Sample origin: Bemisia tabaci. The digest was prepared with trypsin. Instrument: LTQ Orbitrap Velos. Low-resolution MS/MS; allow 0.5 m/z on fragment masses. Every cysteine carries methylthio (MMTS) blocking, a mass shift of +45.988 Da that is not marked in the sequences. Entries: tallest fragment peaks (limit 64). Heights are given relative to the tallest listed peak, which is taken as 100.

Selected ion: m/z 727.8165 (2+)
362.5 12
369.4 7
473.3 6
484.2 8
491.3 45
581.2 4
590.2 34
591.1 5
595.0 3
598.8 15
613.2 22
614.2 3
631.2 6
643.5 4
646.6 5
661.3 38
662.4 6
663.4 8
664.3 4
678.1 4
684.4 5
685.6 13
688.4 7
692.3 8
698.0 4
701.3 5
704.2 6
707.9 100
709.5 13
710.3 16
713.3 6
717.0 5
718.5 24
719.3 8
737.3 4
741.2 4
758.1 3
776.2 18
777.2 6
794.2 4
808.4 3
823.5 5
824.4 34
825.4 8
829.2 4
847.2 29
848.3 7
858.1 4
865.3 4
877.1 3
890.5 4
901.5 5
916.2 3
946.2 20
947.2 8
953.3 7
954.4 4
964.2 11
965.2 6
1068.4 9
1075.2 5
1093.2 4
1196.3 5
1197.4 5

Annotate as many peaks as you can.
{"y4": 491.3, "y5 +V": 590.2, "y6 +A": 661.3, "y7 +Y": 824.4, "y8 +E": 953.3, "y9 +D": 1068.4, "y10^2 +Q": 598.8, "b5": 631.2, "b6 +Y": 794.2, "b7 +A": 865.3, "b8 +V": 964.2, "b4-18": 484.2, "b5-18": 613.2, "b6-18": 776.2, "b7-18": 847.2, "b8-18": 946.2, "y5 13C": 591.1, "y6 13C": 662.4, "y7 13C": 825.4, "b8-18 13C": 947.2, "y8 13C": 954.4, "b8 13C": 965.2}

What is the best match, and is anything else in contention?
{"EEQDEYAVESQK": "almost certain"}

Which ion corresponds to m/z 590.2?
The annotation at m/z 590.2 is y5, which stands for the last 5 residues (VESQK), charge 1+.